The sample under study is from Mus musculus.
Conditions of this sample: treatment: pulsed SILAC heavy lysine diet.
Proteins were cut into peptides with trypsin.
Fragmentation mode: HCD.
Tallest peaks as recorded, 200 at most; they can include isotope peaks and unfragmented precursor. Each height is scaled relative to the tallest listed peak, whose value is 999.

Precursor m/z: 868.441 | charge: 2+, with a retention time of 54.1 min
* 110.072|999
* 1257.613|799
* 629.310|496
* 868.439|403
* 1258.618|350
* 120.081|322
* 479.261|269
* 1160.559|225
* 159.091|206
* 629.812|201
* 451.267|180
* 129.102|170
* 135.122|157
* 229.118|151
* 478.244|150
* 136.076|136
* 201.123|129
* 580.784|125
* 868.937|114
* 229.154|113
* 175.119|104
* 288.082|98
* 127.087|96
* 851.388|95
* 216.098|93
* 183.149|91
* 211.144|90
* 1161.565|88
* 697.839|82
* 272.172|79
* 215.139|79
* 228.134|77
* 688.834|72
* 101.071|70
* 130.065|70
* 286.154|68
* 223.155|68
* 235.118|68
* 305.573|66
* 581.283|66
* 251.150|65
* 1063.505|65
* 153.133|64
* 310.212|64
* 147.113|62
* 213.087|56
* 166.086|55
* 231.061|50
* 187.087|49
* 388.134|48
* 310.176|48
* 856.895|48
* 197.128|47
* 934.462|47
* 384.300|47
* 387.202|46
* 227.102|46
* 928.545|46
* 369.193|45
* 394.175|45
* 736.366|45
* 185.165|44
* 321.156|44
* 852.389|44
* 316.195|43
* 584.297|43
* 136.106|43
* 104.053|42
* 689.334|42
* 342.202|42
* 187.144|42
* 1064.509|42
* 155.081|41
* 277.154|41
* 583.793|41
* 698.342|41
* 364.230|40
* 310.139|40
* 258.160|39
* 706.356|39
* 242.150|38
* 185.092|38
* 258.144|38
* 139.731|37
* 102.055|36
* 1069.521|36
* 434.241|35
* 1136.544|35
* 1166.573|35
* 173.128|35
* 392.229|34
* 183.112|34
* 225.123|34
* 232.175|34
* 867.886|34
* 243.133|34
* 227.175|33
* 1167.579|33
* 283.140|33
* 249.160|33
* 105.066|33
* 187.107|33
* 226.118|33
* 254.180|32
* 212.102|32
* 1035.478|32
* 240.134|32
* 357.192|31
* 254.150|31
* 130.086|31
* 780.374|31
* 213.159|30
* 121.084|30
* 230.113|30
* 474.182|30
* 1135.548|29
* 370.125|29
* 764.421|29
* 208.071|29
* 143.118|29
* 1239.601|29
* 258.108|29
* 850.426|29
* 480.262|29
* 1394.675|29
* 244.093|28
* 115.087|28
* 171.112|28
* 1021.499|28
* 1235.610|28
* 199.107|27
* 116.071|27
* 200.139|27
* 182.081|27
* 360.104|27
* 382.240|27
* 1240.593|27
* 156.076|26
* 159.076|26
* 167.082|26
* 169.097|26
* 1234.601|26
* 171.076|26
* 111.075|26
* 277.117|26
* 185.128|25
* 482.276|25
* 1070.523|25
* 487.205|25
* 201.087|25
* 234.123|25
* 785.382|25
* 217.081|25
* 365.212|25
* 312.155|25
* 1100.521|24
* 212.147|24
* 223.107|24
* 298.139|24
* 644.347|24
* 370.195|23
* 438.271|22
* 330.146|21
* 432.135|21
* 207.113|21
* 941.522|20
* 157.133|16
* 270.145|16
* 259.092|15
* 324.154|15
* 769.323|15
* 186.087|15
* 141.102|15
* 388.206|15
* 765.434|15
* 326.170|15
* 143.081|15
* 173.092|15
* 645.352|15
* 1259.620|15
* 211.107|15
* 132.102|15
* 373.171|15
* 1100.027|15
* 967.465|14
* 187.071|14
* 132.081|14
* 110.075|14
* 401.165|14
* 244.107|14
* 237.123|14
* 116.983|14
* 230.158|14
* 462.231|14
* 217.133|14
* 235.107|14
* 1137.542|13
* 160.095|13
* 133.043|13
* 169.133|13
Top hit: DILHPPEVELDVTCR
Posterior probability: 0.99
Modified residues: none; Elemental formula: C75H122N20O25S; Calculated mass: 1734.8611 Da; Bond coverage: 9 of 14; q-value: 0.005; Protein's organism: Mus musculus
Peak identities: 110.072 imm H, 1257.613 y11+, 629.310 y11++, 868.439 precursor++, 1258.618 y11+ isotope, 479.261 b4+, 1160.559 y10+, 629.812 y11++ isotope, 451.267 a4+, 229.118 b2+, 478.244 y4+, 201.123 a2+, 580.784 y10++, 868.937 precursor++ isotope, 175.119 y1+, 1161.565 y10+ isotope, 697.839 y12++, 215.139 internal EL-CO, 688.834 y12-H2O++, 223.155 internal LH-CO, 235.118 internal HP, 581.283 y10++ isotope, 251.150 internal LH, 1063.505 y9+, 934.462 y8+, 227.102 internal PE, 689.334 y12-H2O++ isotope, 342.202 b3+, 1064.509 y9+ isotope, 698.342 y12++ isotope, 706.356 y6+, 102.055 imm E, 225.123 internal EL-H2O, 243.133 internal EL, 227.175 internal IL, 1239.601 y11-H2O+, 480.262 b4+ isotope, 1394.675 y12+, 199.107 internal PE-CO, 111.075 imm H isotope, 324.154 internal PPE, 326.170 internal PEV, 1259.620 y11+ 2nd isotope, 211.107 b2-H2O+